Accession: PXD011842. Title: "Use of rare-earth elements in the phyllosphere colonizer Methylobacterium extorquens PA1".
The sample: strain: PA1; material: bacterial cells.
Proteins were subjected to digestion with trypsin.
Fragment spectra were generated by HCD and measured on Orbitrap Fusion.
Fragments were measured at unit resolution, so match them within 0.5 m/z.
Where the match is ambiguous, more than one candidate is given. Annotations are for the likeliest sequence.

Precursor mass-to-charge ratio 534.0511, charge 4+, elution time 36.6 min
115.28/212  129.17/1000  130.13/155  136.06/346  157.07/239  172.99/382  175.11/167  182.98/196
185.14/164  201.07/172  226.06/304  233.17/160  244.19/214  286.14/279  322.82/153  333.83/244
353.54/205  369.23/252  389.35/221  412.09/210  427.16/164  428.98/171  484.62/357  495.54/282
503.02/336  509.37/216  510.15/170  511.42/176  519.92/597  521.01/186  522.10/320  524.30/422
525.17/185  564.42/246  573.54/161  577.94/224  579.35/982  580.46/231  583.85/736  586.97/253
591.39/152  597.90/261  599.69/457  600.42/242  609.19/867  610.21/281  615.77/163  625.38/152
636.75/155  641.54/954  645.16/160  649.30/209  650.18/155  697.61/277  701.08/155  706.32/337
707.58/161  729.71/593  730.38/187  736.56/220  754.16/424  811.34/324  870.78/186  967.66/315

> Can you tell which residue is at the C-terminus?
Arginine, symbol R.

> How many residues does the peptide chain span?
20 residues.

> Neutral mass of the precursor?
A neutral mass of 2132.175 Da follows from (m/z − 1.00728) × 4.

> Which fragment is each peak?
136.06 [immonium Y], 157.07 [y1-H2O], 172.99 [a2], 175.11 [y1], 182.98 [b2-H2O], 185.14 [y3^2], 201.07 [b2], 244.19 [a3], 369.23 [y3], 503.02 [y14^3], 519.92 [y9^2], 579.35 [y5], 580.46 [y5 M+1], 583.85 [b12^2 or y16^3], 597.90 [y11^2], 641.54 [y12^2], 706.32 [b7-H2O], 707.58 [y6], 754.16 [y14^2], 811.34 [y15^2], 967.66 [y8]

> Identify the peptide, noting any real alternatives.
- EAALKNPQSGVAPYKPLPPR: 99%

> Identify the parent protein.
Transcription-repair-coupling factor (mfd, A0AAX3WE50), residues 339 to 358.